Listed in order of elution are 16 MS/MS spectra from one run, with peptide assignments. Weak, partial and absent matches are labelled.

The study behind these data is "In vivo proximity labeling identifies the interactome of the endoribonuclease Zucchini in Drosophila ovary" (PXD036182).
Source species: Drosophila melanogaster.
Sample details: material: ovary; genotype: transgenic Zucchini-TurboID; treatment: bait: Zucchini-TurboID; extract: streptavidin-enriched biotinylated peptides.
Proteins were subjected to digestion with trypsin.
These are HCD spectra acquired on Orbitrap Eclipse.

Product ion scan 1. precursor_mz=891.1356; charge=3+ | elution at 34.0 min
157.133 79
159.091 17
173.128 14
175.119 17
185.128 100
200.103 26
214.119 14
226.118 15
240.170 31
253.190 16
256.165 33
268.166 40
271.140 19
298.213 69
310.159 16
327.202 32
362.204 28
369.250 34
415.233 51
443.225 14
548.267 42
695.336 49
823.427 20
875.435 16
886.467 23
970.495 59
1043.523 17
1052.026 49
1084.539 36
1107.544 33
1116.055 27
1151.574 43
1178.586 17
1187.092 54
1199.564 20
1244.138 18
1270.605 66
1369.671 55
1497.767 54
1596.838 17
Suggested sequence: ALIAAQYSGAQVKVADNFKFGETNK with an M+1 precursor [almost certain, 99%]
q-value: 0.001
Annotation: 157.133 [a2]; 185.128 [b2]; 200.103 [internal AQ]; 256.165 [internal IAA]; 271.140 [internal AAQ]; 298.213 [b3]; 362.204 [y3]; 369.250 [b4]; 548.267 [y5]; 695.336 [y6]; 823.427 [y7]; 970.495 [y8]; 1043.523 [y19-NH3^2+]; 1052.026 [y19^2+]; 1084.539 [y9]; 1107.544 [y20-NH3^2+]; 1116.055 [y20^2+]; 1151.574 [y21^2+]; 1178.586 [y22-NH3^2+]; 1187.092 [y22^2+]; 1199.564 [y10]; 1270.605 [y11]; 1369.671 [y12]; 1497.767 [y13]; 1596.838 [y14]

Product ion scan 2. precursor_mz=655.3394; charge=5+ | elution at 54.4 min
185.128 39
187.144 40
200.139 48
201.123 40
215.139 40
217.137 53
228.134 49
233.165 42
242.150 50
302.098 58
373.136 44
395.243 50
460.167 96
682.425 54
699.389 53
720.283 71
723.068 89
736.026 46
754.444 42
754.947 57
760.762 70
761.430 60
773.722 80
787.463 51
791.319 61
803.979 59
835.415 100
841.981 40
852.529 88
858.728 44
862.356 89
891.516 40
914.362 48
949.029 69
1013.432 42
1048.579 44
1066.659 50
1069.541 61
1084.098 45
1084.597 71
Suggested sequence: (+57.02)-DEASPYAAMLAAQDVAEKC(+57.02)KTLGITALHIK [more likely than not, 75%] or something unlisted [less likely, 25%]
Annotation: 185.128 [internal LA]; 187.144 [internal TL-CO]; 215.139 [internal TL]; 302.098 [b2]; 373.136 [b3]; 460.167 [b4]; 682.425 [y6]; 699.389 [y19^3+]; 720.283 [b6]; 723.068 [y20^3+]; 760.762 [y21^3+]; 791.319 [b7]; 841.981 [y15^2+]; 852.529 [y8]; 862.356 [b8]; 891.516 [y16^2+]; 949.029 [y17^2+]; 1048.579 [y19^2+]; 1066.659 [y10]; 1084.098 [y20^2+]; 1084.597 [y20^2+ M+1]

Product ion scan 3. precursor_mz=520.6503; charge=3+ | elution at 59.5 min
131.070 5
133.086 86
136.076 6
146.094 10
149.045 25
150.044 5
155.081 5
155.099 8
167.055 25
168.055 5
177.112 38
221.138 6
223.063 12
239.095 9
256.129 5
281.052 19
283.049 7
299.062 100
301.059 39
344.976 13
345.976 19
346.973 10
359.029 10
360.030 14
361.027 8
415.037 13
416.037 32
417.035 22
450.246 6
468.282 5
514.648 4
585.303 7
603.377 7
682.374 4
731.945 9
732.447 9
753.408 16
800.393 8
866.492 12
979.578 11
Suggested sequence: PGTVLILLAGRHQGK [highly likely, 90%]
Precursor error: -1.1 ppm | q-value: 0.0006
Annotation: 155.081 [b2]; 256.129 [b3]; 468.282 [b5]; 514.648 [parent-H2O^3+]; 603.377 [y11^2+]; 682.374 [y6]; 731.945 [y14^2+]; 732.447 [y14^2+ M+1]; 753.408 [y7]; 866.492 [y8]; 979.578 [y9]

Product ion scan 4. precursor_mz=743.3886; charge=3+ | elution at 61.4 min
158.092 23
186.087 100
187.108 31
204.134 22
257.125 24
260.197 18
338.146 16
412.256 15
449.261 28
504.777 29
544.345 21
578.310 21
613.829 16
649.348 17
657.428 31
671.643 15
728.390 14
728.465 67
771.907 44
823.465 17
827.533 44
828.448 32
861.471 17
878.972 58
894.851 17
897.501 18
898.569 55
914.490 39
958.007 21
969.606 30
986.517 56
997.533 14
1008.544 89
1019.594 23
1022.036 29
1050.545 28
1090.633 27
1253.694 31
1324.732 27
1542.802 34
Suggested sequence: (+57.02)-AGAGSATLSMAYAGARFAGSLLK [more likely than not, 75%] or something unlisted [less likely, 25%]
Annotation: 158.092 [a2]; 186.087 [b2]; 257.125 [b3]; 260.197 [y2]; 728.390 [y14^2+]; 771.907 [y15^2+]; 828.448 [y16^2+]; 878.972 [y17^2+]; 914.490 [y18^2+]; 958.007 [y19^2+]; 986.517 [y20^2+]; 1019.594 [y10]; 1022.036 [y21^2+]; 1050.545 [y22^2+]; 1090.633 [y11]; 1253.694 [y12]; 1324.732 [y13]; 1542.802 [y15]

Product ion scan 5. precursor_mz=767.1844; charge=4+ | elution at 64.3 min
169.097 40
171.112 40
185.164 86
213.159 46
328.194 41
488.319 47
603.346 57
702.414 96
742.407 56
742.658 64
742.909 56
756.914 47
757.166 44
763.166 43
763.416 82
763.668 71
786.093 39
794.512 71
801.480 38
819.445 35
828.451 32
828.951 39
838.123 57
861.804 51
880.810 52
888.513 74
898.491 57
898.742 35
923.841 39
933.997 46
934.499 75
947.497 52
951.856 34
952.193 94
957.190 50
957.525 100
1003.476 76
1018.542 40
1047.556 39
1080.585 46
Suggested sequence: VIPALN(+0.98)GKLTGMAFRVPTPNVSVVDLTVR [less likely, 30%] or VIPALNGKLTGMAFRVPTPN(+0.98)VSVVDLTVR [less likely, 25%] or something unlisted [about even, 45%]
Annotation (top candidate): 185.164 [a2]; 213.159 [b2]; 488.319 [y4]; 603.346 [y5]; 702.414 [y6]; 801.480 [y7]; 888.513 [y8]; 951.856 [y27^3+]; 952.193 [y27^3+ M+1]

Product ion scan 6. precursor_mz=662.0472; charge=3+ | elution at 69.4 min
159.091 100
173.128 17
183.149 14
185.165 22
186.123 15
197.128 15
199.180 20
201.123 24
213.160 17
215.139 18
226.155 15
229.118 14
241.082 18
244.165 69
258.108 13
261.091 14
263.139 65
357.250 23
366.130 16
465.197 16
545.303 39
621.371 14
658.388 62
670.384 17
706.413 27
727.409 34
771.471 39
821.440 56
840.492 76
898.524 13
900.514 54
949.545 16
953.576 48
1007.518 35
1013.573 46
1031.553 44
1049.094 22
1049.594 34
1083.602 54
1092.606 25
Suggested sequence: GGAGVGKTVLIMELINNVAK [highly likely, 90%]
Precursor error: +0.5 ppm | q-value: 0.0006
Annotation: 201.123 [y2-NH3]; 545.303 [y5]; 658.388 [y6]; 670.384 [y12-NH3^2+]; 727.409 [b9]; 771.471 [y7]; 840.492 [b10]; 900.514 [y8]; 953.576 [b11]; 1031.553 [y9]

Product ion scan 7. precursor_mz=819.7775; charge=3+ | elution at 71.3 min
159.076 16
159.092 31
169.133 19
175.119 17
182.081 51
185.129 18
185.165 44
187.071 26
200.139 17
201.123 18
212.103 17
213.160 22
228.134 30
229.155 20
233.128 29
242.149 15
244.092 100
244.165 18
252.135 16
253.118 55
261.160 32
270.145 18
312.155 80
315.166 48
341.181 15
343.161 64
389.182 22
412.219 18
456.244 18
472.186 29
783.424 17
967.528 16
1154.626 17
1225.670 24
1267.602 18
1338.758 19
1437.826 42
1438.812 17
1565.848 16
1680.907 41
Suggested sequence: DAGVIAGLQVMRIINEPTAAAIAY [highly likely, 90%]
Precursor error: +0.4 ppm | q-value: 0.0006
Annotation: 159.076 [a2]; 182.081 [y1]; 187.071 [b2]; 228.134 [internal AGV]; 242.149 [internal IAG]; 244.092 [b3]; 252.135 [internal PTA-H2O]; 253.118 [y2]; 270.145 [internal PTA]; 315.166 [a4]; 341.181 [internal PTAA]; 343.161 [b4]; 412.219 [internal PTAAA]; 456.244 [b5]; 1437.826 [b14]; 1680.907 [b16]

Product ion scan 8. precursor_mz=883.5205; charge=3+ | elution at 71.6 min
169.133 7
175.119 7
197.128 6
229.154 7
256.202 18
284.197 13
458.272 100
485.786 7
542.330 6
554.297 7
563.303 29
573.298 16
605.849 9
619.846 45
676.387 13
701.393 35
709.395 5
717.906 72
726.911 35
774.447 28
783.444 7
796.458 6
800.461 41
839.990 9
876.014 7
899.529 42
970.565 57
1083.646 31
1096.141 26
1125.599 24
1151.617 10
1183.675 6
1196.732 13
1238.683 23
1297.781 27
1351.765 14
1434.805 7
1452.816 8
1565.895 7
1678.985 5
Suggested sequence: (+57.02)-ILENLRGGTNIITLLAVVKDPVSR [less likely, 30%] or something unlisted [more likely than not, 70%]
Annotation: 169.133 [internal PV-CO]; 175.119 [y1]; 197.128 [internal PV]; 256.202 [a2]; 284.197 [b2]; 458.272 [y4]; 485.786 [y9^2+]; 542.330 [y10^2+]; 554.297 [b10-H2O^2+]; 563.303 [b10^2+]; 573.298 [y5]; 619.846 [b11^2+]; 676.387 [b12^2+]; 701.393 [y6]; 717.906 [b13-H2O^2+]; 726.911 [b13^2+]; 774.447 [b14-H2O^2+]; 796.458 [b6]; 800.461 [y7]; 839.990 [b15^2+]; 899.529 [y8]; 970.565 [y9]; 1083.646 [y10]; 1096.141 [b20^2+]; 1125.599 [b10]; 1196.732 [y11]; 1238.683 [b11]; 1297.781 [y12]; 1351.765 [b12]; 1434.805 [b13-H2O]; 1452.816 [b13]; 1565.895 [b14]; 1678.985 [b15]

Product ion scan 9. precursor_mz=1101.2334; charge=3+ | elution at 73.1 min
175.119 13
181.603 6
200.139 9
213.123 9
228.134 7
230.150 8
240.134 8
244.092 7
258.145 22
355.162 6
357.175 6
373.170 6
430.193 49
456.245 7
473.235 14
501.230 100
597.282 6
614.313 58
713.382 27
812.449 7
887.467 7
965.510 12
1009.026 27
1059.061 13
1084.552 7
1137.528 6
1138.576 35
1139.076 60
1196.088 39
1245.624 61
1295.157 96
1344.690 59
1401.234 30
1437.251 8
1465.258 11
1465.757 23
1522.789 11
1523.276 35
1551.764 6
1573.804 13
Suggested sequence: (+57.02)-VTDGALVVVDC(+57.02)VSGVC(+57.02)VQTETVLRQAIAER [about even, 40%] or something unlisted [about even, 60%]
Annotation: 175.119 [y1]; 200.139 [internal VQ-CO]; 228.134 [internal VQ]; 230.150 [a2]; 240.134 [b2-H2O]; 244.092 [internal DGA]; 258.145 [b2]; 355.162 [b3-H2O]; 357.175 [internal DGAL]; 373.170 [b3]; 430.193 [b4]; 473.235 [a5]; 501.230 [b5]; 614.313 [b6]; 713.382 [b7]; 812.449 [b8]; 887.467 [y15^2+]; 965.510 [y17^2+]; 1009.026 [y18^2+]; 1138.576 [y20^2+]; 1139.076 [y20^2+ M+1]; 1196.088 [y21^2+]; 1245.624 [y22^2+]; 1295.157 [y23^2+]; 1344.690 [y24^2+]; 1401.234 [y25^2+]; 1465.258 [y27^2+]; 1465.757 [y27^2+ M+1]; 1522.789 [y28^2+]

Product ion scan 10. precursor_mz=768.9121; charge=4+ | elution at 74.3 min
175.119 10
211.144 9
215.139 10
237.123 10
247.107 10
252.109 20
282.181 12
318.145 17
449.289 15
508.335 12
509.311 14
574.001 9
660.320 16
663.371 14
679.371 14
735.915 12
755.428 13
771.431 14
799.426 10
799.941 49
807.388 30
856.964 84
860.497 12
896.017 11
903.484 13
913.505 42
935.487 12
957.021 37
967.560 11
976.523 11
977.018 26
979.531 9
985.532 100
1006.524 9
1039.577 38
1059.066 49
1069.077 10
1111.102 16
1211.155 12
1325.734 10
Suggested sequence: HNVTAQSISGTGALRIGAAFLAKFWQGNR with an M+1 precursor [highly likely, 90%]
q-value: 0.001
Annotation: 175.119 [y1]; 252.109 [b2]; 660.320 [y5]; 807.388 [y6]; 903.484 [b19^2+]; 935.487 [y7]; 977.018 [b20^2+]; 1006.524 [y8]; 1059.066 [y20-NH3^2+]; 1069.077 [b22^2+]; 1111.102 [y21^2+]; 1211.155 [y23^2+]

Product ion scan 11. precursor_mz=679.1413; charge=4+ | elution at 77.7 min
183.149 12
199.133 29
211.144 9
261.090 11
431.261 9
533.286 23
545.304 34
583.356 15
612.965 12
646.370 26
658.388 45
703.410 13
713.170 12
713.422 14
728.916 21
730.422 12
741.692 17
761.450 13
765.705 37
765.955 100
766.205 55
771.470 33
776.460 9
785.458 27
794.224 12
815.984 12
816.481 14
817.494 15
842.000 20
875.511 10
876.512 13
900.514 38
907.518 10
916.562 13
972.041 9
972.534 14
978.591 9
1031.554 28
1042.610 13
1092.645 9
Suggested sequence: (+57.02)-GGKIGLFGGAGVGKTVLIMELINNVAK [less likely, 20%] or GGK(+57.02)IGLFGGAGVGKTVLIMELINNVAK [less likely, 10%] or something unlisted [more likely than not, 70%]
Annotation (top candidate): 431.261 [y4]; 545.304 [y5]; 583.356 [b6]; 658.388 [y6]; 728.916 [b16^2+]; 730.422 [b7]; 771.470 [y7]; 776.460 [b17-H2O^2+]; 785.458 [b17^2+]; 842.000 [b18^2+]; 900.514 [y8]; 907.518 [b19^2+]; 972.041 [b20^2+]; 972.534 [b11]; 1031.554 [y9]

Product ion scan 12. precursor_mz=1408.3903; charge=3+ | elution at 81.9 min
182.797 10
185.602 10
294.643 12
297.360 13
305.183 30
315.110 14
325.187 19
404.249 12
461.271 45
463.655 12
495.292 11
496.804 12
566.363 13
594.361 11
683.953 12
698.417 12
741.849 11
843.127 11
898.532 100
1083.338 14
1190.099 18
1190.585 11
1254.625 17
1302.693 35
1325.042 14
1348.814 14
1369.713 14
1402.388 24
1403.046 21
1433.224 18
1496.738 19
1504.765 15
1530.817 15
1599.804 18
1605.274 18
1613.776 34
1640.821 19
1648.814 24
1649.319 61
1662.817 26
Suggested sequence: DSDGN(+0.98)ITC(+57.02)RPIFSRIVSLFAEQNELQYAVPGGLIGVGTK [less likely, 20%] or DSDGNITC(+57.02)RPIFSRIVSLFAEQNELQYAVPGGLIGVGTK with an M+1 precursor [less likely, 15%] or DSDGNITC(+57.02)RPIFSRIVSLFAEQ(+0.98)NELQYAVPGGLIGVGTK [less likely, 5%] or something unlisted [about even, 60%]
Annotation (top candidate): 305.183 [y3]; 325.187 [internal AVPG]; 404.249 [y4]; 461.271 [y5]; 495.292 [internal PGGLIG]; 898.532 [y10]; 1190.585 [b21^2+]; 1254.625 [b22^2+]; 1302.693 [y36^3+]; 1402.388 [parent-H2O^3+]; 1496.738 [b26^2+]; 1605.274 [b28-NH3^2+]; 1613.776 [b28^2+]

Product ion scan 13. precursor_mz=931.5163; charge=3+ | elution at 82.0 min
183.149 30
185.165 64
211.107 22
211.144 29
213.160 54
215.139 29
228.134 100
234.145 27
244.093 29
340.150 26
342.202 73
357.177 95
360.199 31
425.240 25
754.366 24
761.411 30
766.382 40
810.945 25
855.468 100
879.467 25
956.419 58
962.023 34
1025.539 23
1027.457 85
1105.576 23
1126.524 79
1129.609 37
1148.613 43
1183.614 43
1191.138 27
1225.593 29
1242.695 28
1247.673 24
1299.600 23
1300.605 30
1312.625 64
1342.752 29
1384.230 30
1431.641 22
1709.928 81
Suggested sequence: LVELTNTVNVPQEIIHLIGSGPAAHVA [highly likely, 90%]
Precursor error: +1.4 ppm | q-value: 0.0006
Annotation: 185.165 [a2]; 213.160 [b2]; 342.202 [b3]; 766.382 [y9]; 855.468 [y17^2+]; 879.467 [y10]; 962.023 [y19^2+]; 1129.609 [y12]; 1242.695 [y13]; 1709.928 [y17]

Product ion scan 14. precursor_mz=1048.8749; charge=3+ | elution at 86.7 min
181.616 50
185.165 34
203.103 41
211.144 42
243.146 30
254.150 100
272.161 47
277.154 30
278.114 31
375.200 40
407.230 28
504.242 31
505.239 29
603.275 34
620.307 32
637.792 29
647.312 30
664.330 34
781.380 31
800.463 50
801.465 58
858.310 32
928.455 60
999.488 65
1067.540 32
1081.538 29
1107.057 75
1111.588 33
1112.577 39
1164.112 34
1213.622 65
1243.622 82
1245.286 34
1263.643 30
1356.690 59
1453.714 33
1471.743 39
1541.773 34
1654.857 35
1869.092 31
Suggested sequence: ASLYNAVTLAETQQLANLMLAFYKN(+0.98)NKN [highly likely, 85%] or something unlisted [less likely, 15%]
Precursor error: +2.1 ppm | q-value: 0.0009
Annotation: 243.146 [y2-H2O]; 254.150 [b3-H2O]; 272.161 [b3]; 277.154 [internal LY]; 278.114 [internal YN]; 375.200 [y3]; 603.275 [b6-NH3]; 620.307 [b6]; 781.380 [y6]; 928.455 [y7]; 999.488 [y8]; 1112.577 [y9]; 1213.622 [y21^2+]; 1243.622 [y10]; 1356.690 [y11]; 1453.714 [y12-NH3]; 1541.773 [y13]; 1654.857 [y14]

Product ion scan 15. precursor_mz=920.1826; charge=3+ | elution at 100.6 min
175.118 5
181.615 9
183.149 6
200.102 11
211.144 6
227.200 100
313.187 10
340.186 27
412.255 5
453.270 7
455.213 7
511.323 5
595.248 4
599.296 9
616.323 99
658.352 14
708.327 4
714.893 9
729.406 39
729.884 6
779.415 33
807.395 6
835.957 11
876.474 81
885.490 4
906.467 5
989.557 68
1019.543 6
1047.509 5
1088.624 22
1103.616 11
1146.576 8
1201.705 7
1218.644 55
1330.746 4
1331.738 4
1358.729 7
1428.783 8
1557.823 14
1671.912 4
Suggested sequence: AQLVVIAH(+57.02)DVDPLELVLFLPALC(+57.02)R [more likely than not, 65%] or AQLVVIAHD(+57.02)VDPLELVLFLPALC(+57.02)R [less likely, 5%] or something unlisted [less likely, 30%]
Annotation (top candidate): 175.118 [y1]; 183.149 [internal PL-CO]; 200.102 [b2]; 211.144 [internal PL]; 313.187 [b3]; 340.186 [internal PLE]; 412.255 [b4]; 453.270 [internal PLEL]; 455.213 [internal DPLE]; 511.323 [b5]; 599.296 [y5-NH3]; 616.323 [y5]; 658.352 [b12^2+]; 714.893 [b13^2+]; 729.406 [y6]; 779.415 [b14^2+]; 835.957 [b15^2+]; 876.474 [y7]; 885.490 [b16^2+]; 989.557 [y8]; 1088.624 [y9]; 1103.616 [b10]; 1201.705 [y10]; 1218.644 [b11]; 1330.746 [y11]; 1331.738 [y11 M+1]; 1428.783 [b13]; 1557.823 [b14]

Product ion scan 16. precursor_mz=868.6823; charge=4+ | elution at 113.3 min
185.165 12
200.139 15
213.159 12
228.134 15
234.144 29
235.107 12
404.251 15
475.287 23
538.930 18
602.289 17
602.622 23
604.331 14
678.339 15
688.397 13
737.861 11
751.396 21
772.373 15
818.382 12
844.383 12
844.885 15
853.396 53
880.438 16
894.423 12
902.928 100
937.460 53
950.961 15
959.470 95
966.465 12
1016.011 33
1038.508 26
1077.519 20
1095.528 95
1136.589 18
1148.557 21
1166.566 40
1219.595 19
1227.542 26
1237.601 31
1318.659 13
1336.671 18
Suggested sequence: no confident match